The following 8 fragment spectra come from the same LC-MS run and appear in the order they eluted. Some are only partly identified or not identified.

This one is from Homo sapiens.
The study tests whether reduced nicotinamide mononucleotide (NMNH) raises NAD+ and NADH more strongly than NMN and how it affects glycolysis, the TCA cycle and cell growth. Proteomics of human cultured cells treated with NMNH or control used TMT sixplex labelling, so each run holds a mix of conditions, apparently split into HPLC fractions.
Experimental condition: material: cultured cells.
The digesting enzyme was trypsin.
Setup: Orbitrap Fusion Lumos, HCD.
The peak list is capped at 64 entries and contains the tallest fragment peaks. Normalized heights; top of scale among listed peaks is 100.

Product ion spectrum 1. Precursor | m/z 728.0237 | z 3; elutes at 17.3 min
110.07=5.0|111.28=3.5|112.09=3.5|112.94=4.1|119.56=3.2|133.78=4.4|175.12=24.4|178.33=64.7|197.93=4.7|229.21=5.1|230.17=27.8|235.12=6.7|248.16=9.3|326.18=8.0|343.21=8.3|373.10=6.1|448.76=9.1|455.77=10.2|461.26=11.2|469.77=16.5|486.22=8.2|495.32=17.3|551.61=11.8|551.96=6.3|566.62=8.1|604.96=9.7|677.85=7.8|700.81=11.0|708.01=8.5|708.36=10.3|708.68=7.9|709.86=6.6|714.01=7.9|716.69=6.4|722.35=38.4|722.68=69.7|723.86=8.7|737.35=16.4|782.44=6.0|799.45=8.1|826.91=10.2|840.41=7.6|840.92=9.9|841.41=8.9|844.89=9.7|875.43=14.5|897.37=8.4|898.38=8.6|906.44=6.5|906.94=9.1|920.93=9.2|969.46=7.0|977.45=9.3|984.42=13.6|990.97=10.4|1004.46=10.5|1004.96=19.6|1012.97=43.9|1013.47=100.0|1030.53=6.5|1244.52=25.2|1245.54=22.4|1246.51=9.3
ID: K[+229.1629]HTGERPYSC[+57.0215]PHC[+57.0215]PAR, 60% / [+229.1629]-KHTGERPYSC[+57.0215]PHC[+57.0215]PAR, 30%
Too few site-determining ions to place the modification firmly.
Fragment ions, assuming the first: y1 175.12, y3 343.21, y6 737.35, y7 897.37, y8 984.42, y10 1244.52, y11²⁺ 700.81, b2 495.32, b2²⁺ 248.16, b5 782.44, b6²⁺ 469.77, b12²⁺ 840.41, b15²⁺ 1004.46, y3-NH3 326.18, y4-NH3 486.22, b6-NH3²⁺ 461.26, p-NH3³⁺ 722.35, H immonium 110.07, R-NH3 immonium 112.09, cleaved tag 230.17, p-NH3³⁺ isotope 722.68, b15²⁺ isotope 1004.96

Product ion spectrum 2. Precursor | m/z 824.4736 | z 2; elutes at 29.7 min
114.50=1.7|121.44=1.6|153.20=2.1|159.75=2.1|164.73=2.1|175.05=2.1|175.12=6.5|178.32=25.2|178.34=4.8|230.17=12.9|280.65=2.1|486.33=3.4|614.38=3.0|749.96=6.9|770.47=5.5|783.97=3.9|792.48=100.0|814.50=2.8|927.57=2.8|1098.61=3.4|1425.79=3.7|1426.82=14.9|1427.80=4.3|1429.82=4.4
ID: K[+229.1629]QQISLATQM[+15.9949]VR, 50% / [+229.1629]-KQQISLATQM[+15.9949]VR, 35%
Too few site-determining ions to place the modification firmly.
Fragment ions, assuming the first: y1 175.12, b2 486.33, b3 614.38, b5 814.50, b6 927.57, p-CH4SO²⁺ 792.48, cleaved tag 230.17

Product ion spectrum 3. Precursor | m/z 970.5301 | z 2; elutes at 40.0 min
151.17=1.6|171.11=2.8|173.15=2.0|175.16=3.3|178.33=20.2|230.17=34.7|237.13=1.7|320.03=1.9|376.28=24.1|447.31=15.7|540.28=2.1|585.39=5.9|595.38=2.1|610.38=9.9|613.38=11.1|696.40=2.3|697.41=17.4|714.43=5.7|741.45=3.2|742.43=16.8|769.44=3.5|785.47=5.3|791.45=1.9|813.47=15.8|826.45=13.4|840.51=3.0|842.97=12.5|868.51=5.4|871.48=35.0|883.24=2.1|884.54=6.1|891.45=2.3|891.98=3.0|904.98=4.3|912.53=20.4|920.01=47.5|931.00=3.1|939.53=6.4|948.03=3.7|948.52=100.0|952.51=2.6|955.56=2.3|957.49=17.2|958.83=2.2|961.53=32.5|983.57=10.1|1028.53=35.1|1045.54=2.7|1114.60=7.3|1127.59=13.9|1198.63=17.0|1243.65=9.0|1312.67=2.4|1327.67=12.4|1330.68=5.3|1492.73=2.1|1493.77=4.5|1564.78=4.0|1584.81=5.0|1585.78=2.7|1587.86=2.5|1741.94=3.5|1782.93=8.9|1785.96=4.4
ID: TPGK[+229.1629]EAVAMESYAK[+229.1629], 99%
Fragment ions: y1 376.28, y2 447.31, y3 610.38, y4 697.41, y5 826.45, y6 957.49, y7 1028.53, y8 1127.59, y9 1198.63, y10 1327.67, y11²⁺ 842.97, y12²⁺ 871.48, y13²⁺ 920.01, b4 613.38, b5 742.43, b6 813.47, b7 912.53, b8 983.57, b9 1114.60, b10 1243.65, b11 1330.68, b13 1564.78, b4-H2O 595.38, b11-H2O 1312.67, a2 171.11, a4 585.39, a5 714.43, a6 785.47, a7 884.54, p-H2O²⁺ 961.53, cleaved tag 230.17

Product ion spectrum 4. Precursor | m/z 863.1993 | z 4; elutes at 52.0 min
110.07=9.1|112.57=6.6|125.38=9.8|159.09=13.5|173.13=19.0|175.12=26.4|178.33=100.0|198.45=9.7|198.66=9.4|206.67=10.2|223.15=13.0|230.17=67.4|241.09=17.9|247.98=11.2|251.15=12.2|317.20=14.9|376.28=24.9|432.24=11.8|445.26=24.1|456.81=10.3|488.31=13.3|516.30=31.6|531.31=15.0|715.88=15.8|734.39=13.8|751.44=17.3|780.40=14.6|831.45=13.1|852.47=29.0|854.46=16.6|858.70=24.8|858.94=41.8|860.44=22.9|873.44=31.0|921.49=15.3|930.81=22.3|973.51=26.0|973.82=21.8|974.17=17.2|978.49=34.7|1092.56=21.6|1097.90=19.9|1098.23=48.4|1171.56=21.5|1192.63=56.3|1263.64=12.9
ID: [+229.1629]-SQAPC[+57.0215]ANK[+229.1629]DEADLSSK[+229.1629]QAAEEVWAR picked at isotope +1, 90%
Fragment ions: y1 175.12, y3 432.24, y4 531.31, y7 860.44, y13²⁺ 852.47, y22³⁺ 978.49, b1 317.20, b2 445.26, b3 516.30, b9²⁺ 715.88, b10²⁺ 780.40, b12²⁺ 873.44, b14²⁺ 973.51, a3 488.31, p-NH3⁴⁺ 858.70, W immonium 159.09, cleaved tag 230.17, p-NH3⁴⁺ isotope 858.94

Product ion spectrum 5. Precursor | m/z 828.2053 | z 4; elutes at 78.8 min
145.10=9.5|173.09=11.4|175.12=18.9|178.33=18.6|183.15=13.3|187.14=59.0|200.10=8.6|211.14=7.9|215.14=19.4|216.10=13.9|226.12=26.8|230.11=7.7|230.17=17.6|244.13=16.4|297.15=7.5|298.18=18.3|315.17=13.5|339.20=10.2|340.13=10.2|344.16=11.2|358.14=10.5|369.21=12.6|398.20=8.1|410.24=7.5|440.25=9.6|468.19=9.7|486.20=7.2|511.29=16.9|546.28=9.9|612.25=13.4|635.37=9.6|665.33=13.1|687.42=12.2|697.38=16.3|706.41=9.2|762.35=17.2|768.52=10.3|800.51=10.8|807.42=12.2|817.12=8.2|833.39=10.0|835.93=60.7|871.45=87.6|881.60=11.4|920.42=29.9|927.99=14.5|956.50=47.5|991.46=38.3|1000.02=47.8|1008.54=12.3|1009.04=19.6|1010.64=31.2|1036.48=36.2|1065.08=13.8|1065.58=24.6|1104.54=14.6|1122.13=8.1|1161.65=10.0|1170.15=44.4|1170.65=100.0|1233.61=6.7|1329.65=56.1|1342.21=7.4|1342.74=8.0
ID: TLTAAAVSGAQPILSK[+229.1629]LEPQIASASEYAHR, 90%
Fragment ions: y1 175.12, y4 546.28, y6 762.35, y7 833.39, y8 920.42, y9 991.46, y10 1104.54, y12 1329.65, y12²⁺ 665.33, y16²⁺ 1008.54, y17²⁺ 1065.08, y19²⁺ 1170.15, b2 215.14, y15-NH3²⁺ 956.50, y16-NH3²⁺ 1000.02, b3-H2O 298.18, b4-H2O 369.21, b5-H2O 440.25, b6-H2O 511.29, a2 187.14, TA-CO internal 145.10, TA internal 173.09, PI-CO internal 183.15, AQ internal 200.10, PI internal 211.14, SGA internal 216.10, QP internal 226.12, ASA internal 230.11, TAA internal 244.13, AQP internal 297.15, TAAA internal 315.17, QPI internal 339.20, SGAQ internal 344.16, AQPI internal 410.24, SK[+229.1629]LE internal 687.42, PILSK[+229.1629] internal 768.52, PILSK[+229.1629]L internal 881.60, cleaved tag 230.17, y16²⁺ isotope 1009.04, y17²⁺ isotope 1065.58, y19²⁺ isotope 1170.65

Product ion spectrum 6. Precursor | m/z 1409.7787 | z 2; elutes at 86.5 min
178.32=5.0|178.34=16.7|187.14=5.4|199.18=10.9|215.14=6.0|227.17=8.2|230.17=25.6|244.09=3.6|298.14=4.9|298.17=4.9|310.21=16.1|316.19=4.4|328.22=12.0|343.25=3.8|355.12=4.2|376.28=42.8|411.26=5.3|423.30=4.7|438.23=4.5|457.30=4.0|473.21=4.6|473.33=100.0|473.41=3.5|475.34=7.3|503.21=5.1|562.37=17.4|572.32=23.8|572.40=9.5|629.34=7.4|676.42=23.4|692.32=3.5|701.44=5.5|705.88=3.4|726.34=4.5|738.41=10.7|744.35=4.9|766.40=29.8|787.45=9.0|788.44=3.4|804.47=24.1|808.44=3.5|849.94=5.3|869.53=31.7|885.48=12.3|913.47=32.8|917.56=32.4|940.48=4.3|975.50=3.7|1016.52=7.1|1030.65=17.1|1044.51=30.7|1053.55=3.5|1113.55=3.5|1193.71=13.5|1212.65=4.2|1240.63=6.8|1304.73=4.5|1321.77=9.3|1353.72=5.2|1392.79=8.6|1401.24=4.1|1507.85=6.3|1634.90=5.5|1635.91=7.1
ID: IITITGTQDQIQNAQYLLQNSVK[+229.1629], 99%
Fragment ions: y1 376.28, y2 475.34, y3 562.37, y4 676.42, y5 804.47, y6 917.56, y7 1030.65, y8 1193.71, y9 1321.77, y10 1392.79, y12 1634.90, b2 227.17, b3 328.22, y5-NH3 787.45, y9-NH3 1304.73, b3-H2O 310.21, b4-H2O 423.30, a2 199.18, TIT-H2O internal 298.17, TIT internal 316.19, cleaved tag 230.17, y12 isotope 1635.91

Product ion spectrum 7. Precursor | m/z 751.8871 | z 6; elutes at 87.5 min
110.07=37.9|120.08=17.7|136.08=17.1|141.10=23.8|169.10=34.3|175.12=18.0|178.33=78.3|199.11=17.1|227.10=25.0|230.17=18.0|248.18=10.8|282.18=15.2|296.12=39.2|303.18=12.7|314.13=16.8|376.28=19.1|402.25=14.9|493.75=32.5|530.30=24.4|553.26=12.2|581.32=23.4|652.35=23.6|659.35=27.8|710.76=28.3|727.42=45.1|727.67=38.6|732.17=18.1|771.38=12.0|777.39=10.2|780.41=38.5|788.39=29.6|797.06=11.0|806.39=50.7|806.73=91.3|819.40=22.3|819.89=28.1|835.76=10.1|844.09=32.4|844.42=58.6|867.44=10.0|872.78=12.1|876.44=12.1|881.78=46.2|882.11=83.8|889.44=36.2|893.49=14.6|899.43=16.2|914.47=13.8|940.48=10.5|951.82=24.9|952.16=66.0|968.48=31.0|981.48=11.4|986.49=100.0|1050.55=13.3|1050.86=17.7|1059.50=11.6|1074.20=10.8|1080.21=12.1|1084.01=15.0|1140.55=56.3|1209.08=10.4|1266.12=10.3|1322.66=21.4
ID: [+229.1629]-TSYAQLLEEC[+57.0215]PRDETSGLHLLPLPESAPALPTEEQVQR picked at isotope +2, 90%
Fragment ions: y1 175.12, y2 303.18, y3 402.25, y4 530.30, y5 659.35, y6 788.39, y7 889.44, y8 986.49, y8²⁺ 493.75, b3 581.32, b4 652.35, b5 780.41, b6 893.49, b17²⁺ 1084.01, b18²⁺ 1140.55, b19²⁺ 1209.08, b19³⁺ 806.39, b20³⁺ 844.09, b21³⁺ 881.78, b23³⁺ 951.82, y8-H2O 968.48, AP-CO internal 141.10, AP internal 169.10, PT internal 199.11, PE internal 227.10, PAL internal 282.18, PES-H2O internal 296.12, PES internal 314.13, PESAPA internal 553.26, H immonium 110.07, Y immonium 136.08, cleaved tag 230.17, b19³⁺ isotope 806.73, b20³⁺ isotope 844.42, b21³⁺ isotope 882.11, b23³⁺ isotope 952.16

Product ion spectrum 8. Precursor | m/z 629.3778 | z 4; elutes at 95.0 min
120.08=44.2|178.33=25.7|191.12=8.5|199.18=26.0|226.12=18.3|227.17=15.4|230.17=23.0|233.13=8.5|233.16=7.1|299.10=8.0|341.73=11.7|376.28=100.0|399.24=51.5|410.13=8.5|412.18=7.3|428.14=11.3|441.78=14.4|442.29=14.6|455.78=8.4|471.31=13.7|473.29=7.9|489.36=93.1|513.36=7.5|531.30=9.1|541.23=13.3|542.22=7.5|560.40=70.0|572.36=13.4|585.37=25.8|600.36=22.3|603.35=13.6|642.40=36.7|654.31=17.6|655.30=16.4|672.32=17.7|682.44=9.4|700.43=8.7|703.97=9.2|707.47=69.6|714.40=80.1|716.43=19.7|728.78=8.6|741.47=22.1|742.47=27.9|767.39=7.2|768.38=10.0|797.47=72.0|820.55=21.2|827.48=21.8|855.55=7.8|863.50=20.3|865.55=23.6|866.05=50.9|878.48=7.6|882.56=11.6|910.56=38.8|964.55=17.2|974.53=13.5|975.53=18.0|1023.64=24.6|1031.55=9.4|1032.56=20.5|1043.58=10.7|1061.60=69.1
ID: ILEDNSIPQVK[+229.1629]DIIFAIK[+229.1629], 90%
Fragment ions: y1 376.28, y2 489.36, y3 560.40, y4 707.47, y5 820.55, y11²⁺ 865.55, b2 227.17, b6 672.32, b6-H2O 654.31, b7-H2O 767.39, b7-NH3 768.38, b17-NH3²⁺ 1061.60, a2 199.18, VK[+229.1629]D internal 572.36, PQVK[+229.1629] internal 682.44, PQVK[+229.1629]D internal 797.47, PQVK[+229.1629]DI internal 910.56, F immonium 120.08, cleaved tag 230.17